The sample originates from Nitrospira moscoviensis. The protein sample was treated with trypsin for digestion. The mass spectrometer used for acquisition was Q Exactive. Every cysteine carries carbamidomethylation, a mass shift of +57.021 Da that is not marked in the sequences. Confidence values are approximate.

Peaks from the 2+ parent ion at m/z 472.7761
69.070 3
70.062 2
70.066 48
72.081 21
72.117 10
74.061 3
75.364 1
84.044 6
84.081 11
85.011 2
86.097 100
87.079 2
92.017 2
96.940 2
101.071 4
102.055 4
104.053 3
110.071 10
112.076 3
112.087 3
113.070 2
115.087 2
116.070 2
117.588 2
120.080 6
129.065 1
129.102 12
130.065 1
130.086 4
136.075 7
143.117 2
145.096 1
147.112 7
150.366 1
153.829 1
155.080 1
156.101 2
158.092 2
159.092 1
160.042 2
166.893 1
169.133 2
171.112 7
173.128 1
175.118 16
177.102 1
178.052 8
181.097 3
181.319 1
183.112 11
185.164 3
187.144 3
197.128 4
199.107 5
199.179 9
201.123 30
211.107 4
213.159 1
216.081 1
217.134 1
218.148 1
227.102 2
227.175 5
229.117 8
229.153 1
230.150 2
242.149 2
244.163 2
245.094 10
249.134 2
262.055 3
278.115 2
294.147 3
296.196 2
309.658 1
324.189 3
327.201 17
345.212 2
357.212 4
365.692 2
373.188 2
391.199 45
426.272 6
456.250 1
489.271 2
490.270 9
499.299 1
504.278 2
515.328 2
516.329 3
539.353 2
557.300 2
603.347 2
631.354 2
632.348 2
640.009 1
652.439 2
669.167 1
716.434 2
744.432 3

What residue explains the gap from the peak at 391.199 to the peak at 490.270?
The match is valine (V): gap 99.071, residue mass 99.068.

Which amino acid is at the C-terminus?
K, lysine.

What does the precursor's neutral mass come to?
943.538 Da, the result of (m/z minus 1.00728) times 2.

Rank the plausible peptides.
1) EVIIVPM(+15.99)K (confident, 99%)

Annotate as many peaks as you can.
147.112 y1 +K
294.147 y2 +M(+15.99)
391.199 y3 +P
490.270 y4 +V
603.347 y5 +I
716.434 y6 +I
229.117 b2 +EV
129.102 y1-H2O
130.086 y1-NH3
230.150 y2-CH4SO
327.201 y3-CH4SO
373.188 y3-H2O
426.272 y4-CH4SO
539.353 y5-CH4SO
652.439 y6-CH4SO
211.107 b2-H2O
324.189 b3-H2O
102.055 a1
201.123 a2
169.133 int(VP-CO)
185.164 int(VI-CO)
197.128 int(VP)
199.179 int(II-CO)
213.159 int(VI)
227.175 int(II)
245.094 int(PM(+15.99))
70.066 imm P
72.081 imm V
84.044 imm E-H2O
84.081 imm K-NH3
86.097 imm L/I
104.053 imm M

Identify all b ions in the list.
b2.

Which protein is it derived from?
Uncharacterized protein (NITMOv2_3171, A0A0K2GF33), residues 39 to 46.

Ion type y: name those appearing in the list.
y1, y2, y3, y4, y5 and y6.